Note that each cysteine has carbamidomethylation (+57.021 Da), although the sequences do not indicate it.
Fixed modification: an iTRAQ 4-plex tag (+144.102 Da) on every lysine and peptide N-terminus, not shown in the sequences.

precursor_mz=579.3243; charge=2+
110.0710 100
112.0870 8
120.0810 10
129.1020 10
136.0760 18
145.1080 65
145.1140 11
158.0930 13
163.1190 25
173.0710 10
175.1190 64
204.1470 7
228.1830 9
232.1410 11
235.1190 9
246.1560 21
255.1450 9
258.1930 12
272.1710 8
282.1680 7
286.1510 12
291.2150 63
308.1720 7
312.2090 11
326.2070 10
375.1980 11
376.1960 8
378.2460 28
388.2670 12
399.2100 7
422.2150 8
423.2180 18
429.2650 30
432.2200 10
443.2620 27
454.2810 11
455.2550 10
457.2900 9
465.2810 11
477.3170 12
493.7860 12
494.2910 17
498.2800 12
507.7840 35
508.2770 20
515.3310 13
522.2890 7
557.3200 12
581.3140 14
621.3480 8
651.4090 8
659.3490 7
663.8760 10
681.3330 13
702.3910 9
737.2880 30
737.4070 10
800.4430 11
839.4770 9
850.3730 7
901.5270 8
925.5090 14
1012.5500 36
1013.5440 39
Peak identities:
- 120.08: imm(F)
- 145.11: cleaved tag
- 204.15: a1
- 232.14: b1
- 291.22: y1
- 378.25: y2
- 477.32: y3
- 681.33: b5
- 839.48: y6
Peptide call: SSSFQVSK [probable]
Calculated mass: 1156.6332 Da
Bonds covered: 5 of 7
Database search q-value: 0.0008
Protein match: Probable inactive peptidyl-prolyl cis-trans isomerase-like 6 (Ppil6, Q9D6D8)
Location: 36-43
Protein's organism: Mus musculus

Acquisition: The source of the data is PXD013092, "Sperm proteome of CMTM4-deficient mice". Sample source (organism): Mus musculus. Sample details: material: sperm; itraq mix: Cmtm4 knockout and wild type. The proteins had been digested by trypsin. For these measurements the instrument was Q Exactive.